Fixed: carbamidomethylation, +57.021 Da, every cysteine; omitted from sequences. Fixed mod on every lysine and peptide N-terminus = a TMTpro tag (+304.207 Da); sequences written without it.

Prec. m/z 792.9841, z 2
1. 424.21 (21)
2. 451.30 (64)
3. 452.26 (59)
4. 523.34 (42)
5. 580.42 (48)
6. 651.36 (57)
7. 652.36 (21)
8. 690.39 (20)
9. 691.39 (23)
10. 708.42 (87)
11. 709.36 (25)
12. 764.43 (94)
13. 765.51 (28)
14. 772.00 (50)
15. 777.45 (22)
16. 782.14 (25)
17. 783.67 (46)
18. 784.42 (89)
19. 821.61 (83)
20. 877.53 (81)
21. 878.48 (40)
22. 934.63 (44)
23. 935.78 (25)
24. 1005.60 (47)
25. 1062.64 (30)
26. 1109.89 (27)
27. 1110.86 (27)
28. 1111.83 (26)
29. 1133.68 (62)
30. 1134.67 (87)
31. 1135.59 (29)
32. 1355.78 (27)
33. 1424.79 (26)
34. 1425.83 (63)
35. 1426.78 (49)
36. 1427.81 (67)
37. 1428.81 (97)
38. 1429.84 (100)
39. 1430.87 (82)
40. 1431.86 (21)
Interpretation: FAQIIQEK
Estimated confidence: 99%
Molecular formula: C61[13C]14H123N13[15N]4O19
Calculated monoisotopic mass: 1583.9532 Da
Error: +0.3 ppm
Species: Homo sapiens
Precursor neutral mass: 1583.954 Da
Stretches of unproven order: none
Marked peaks:
m/z 451.30: y1
m/z 580.42: y2
m/z 708.42: y3
m/z 821.61: y4
m/z 934.63: y5
m/z 1062.64: y6
m/z 1133.68: y7
m/z 523.34: b2
m/z 651.36: b3
m/z 764.43: b4
m/z 877.53: b5
m/z 1005.60: b6
m/z 1134.67: b7
m/z 690.39: y3-H2O
m/z 691.39: y3-NH3
m/z 424.21: a1
m/z 783.67: parent-H2O(2+)
m/z 652.36: b3+i
m/z 709.36: y3+i
m/z 765.51: b4+i
m/z 878.48: b5+i
m/z 935.78: y5+i
m/z 1135.59: b7+i

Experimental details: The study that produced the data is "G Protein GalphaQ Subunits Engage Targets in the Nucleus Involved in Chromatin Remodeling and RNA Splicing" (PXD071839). Sample species: Homo sapiens. Sample conditions: strain: HEK293A; material: cells; extract: streptavidin pulldown of biotinylated proteins; multiplexed conditions: Galphaq(Q209L)-TurboID, Galphaq(wild type)-TurboID, TurboID-CaaX control. Proteolysis was carried out with trypsin. Acquisition details: instrument Orbitrap Fusion, fragmentation CID. MS2 resolution: low (0.5 m/z tolerance).